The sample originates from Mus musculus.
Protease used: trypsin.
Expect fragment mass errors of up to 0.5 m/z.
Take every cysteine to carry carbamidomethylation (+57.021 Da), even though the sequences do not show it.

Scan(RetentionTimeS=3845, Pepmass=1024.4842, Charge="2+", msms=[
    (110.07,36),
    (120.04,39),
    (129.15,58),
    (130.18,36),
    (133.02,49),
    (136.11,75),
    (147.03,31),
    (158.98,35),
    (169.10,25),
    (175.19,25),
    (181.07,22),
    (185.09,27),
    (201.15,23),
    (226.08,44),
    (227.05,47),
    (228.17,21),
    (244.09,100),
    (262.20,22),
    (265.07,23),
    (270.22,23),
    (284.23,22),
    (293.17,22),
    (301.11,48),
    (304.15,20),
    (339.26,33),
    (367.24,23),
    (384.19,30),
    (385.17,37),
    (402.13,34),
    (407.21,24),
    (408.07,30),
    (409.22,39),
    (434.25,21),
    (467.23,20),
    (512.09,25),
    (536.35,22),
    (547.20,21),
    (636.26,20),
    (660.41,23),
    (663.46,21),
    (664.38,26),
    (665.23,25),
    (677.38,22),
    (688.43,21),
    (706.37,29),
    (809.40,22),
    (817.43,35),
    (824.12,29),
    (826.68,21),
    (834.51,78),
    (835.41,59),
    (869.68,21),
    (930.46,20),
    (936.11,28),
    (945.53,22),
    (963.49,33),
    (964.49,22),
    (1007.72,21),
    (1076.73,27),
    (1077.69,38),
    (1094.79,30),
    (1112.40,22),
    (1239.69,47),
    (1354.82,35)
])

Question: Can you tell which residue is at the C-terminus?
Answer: K = lysine.

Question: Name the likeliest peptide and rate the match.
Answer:
1. DQGTYEDYLEGLRVFDK, 99%

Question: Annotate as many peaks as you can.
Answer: 147.03 (y1) | 262.20 (y2) | 409.22 (y3) | 664.38 (y5) | 834.51 (y7) | 963.49 (y8) | 1076.73 (y9) | 1239.69 (y10) | 1354.82 (y11) | 824.12 (y13++) | 244.09 (b2) | 301.11 (b3) | 402.13 (b4) | 809.40 (b7) | 129.15 (y1-H2O) | 817.43 (y7-NH3) | 945.53 (y8-H2O) | 226.08 (b2-H2O) | 227.05 (b2-NH3) | 284.23 (b3-NH3) | 384.19 (b4-H2O) | 385.17 (b4-NH3) | 547.20 (b5-H2O) | 120.04 (imm. F) | 136.11 (imm. Y) | 964.49 (y8 isotope)

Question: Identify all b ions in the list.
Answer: b2, b3, b4 and b7.